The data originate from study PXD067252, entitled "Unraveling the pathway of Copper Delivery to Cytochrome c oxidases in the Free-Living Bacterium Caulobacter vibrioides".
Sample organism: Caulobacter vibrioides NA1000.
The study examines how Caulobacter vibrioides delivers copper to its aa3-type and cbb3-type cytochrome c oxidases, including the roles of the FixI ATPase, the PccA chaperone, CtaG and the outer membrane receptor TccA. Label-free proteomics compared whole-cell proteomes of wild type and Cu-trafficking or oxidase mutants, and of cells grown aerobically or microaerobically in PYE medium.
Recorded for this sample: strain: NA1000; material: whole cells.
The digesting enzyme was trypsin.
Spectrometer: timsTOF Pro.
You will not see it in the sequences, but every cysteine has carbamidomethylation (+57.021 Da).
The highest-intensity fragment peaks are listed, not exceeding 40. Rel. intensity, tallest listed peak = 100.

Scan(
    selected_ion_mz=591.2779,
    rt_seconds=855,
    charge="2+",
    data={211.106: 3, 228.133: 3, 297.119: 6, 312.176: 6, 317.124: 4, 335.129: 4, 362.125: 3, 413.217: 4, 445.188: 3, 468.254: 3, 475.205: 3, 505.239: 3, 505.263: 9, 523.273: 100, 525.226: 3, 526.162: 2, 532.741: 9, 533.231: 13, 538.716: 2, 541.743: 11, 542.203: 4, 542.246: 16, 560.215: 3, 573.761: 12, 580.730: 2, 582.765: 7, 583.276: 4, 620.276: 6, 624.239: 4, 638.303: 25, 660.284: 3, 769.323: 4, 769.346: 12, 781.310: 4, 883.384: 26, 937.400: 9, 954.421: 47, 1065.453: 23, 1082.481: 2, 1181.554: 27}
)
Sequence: VQANMDPNHR
Certainty: high, 99%
Mods: none
Precursor error: +0.4 ppm
Observed mass: 1180.541 Da
Order not shown by the fragments: P7-N8, H9-R10
What each peak is:
b2-NH3: 211.106
b2: 228.133
y2: 312.176
b4: 413.217
internal QANM: 445.188
y4-H2O: 505.263
y4: 523.273
y9-H2O^2: 532.741
y9-NH3^2: 533.231
y9^2: 541.743
p-NH3^2: 582.765
y5: 638.303
y6: 769.346
y7: 883.384
y8-NH3: 937.400
y8: 954.421
y9-NH3: 1065.453
y9: 1082.481
p: 1181.554